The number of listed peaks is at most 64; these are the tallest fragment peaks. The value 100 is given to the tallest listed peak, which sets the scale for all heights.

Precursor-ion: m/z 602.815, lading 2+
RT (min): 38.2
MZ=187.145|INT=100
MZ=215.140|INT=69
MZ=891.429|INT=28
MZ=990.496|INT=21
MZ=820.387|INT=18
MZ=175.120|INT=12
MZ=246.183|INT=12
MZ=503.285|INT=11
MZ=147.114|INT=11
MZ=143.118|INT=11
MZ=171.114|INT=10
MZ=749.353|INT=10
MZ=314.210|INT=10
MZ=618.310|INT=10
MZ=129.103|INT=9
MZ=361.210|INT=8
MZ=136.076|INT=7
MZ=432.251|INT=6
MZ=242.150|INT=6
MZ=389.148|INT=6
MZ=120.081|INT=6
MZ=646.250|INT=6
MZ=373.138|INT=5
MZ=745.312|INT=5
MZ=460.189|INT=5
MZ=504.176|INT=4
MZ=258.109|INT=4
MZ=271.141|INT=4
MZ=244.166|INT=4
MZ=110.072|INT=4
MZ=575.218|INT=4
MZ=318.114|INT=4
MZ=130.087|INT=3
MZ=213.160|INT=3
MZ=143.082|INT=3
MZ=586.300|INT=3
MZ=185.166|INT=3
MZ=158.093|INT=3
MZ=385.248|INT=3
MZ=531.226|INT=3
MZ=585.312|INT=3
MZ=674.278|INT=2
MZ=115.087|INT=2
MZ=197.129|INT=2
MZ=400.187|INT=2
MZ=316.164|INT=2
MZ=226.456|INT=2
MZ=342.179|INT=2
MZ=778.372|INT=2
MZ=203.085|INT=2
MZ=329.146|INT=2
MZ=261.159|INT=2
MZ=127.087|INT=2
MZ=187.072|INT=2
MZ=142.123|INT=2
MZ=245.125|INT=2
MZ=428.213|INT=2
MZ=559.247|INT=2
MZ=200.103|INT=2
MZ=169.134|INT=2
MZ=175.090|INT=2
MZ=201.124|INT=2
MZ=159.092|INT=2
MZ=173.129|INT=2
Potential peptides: {"TLVAAMDAADVK": 0.99}
Mods: none
Molecular formula: C51H89N13O18S
Stretches of unproven order: T1-L2
Ions assigned:
MZ=187.145|INT=100 <a(2)>
MZ=215.140|INT=69 <b(2)>
MZ=891.429|INT=28 <y(9)>
MZ=990.496|INT=21 <y(10)>
MZ=820.387|INT=18 <y(8)>
MZ=175.120|INT=12 <unknown>
MZ=246.183|INT=12 <y(2)>
MZ=503.285|INT=11 <y(5)>
MZ=147.114|INT=11 <y(1)>
MZ=143.118|INT=11 <int. VA-CO>
MZ=171.114|INT=10 <int. VA>
MZ=749.353|INT=10 <y(7)>
MZ=314.210|INT=10 <b(3)>
MZ=618.310|INT=10 <y(6)>
MZ=129.103|INT=9 <y(1)-H2O>
MZ=361.210|INT=8 <y(3)>
MZ=136.076|INT=7 <unknown>
MZ=432.251|INT=6 <y(4)>
MZ=242.150|INT=6 <int. VAA>
MZ=389.148|INT=6 <int. AAMD>
MZ=120.081|INT=6 <unknown>
MZ=646.250|INT=6 <unknown>
MZ=373.138|INT=5 <int. DAAD>
MZ=745.312|INT=5 <unknown>
MZ=460.189|INT=5 <unknown>
MZ=504.176|INT=4 <unknown>
MZ=258.109|INT=4 <int. DAA>
MZ=271.141|INT=4 <unknown>
MZ=244.166|INT=4 <unknown>
MZ=110.072|INT=4 <unknown>
MZ=575.218|INT=4 <unknown>
MZ=318.114|INT=4 <int. AMD>
MZ=130.087|INT=3 <y(1)-NH3>
MZ=213.160|INT=3 <int. LV>
MZ=143.082|INT=3 <int. AA>
MZ=586.300|INT=3 <unknown>
MZ=185.166|INT=3 <int. LV-CO>
MZ=158.093|INT=3 <unknown>
MZ=385.248|INT=3 <b(4)>
MZ=531.226|INT=3 <unknown>
MZ=585.312|INT=3 <unknown>
MZ=674.278|INT=2 <unknown>
MZ=115.087|INT=2 <int. AA-CO>
MZ=197.129|INT=2 <b(2)-H2O>
MZ=400.187|INT=2 <unknown>
MZ=316.164|INT=2 <unknown>
MZ=226.456|INT=2 <unknown>
MZ=342.179|INT=2 <unknown>
MZ=778.372|INT=2 <unknown>
MZ=203.085|INT=2 <int. AM>
MZ=329.146|INT=2 <unknown>
MZ=261.159|INT=2 <unknown>
MZ=127.087|INT=2 <unknown>
MZ=187.072|INT=2 <int. DA>
MZ=142.123|INT=2 <unknown>
MZ=245.125|INT=2 <unknown>
MZ=428.213|INT=2 <unknown>
MZ=559.247|INT=2 <unknown>
MZ=200.103|INT=2 <unknown>
MZ=169.134|INT=2 <unknown>
MZ=175.090|INT=2 <int. AM-CO>
MZ=201.124|INT=2 <unknown>
MZ=159.092|INT=2 <unknown>
MZ=173.129|INT=2 <unknown>

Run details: The digest was prepared with trypsin. Spectra were acquired by HCD fragmentation.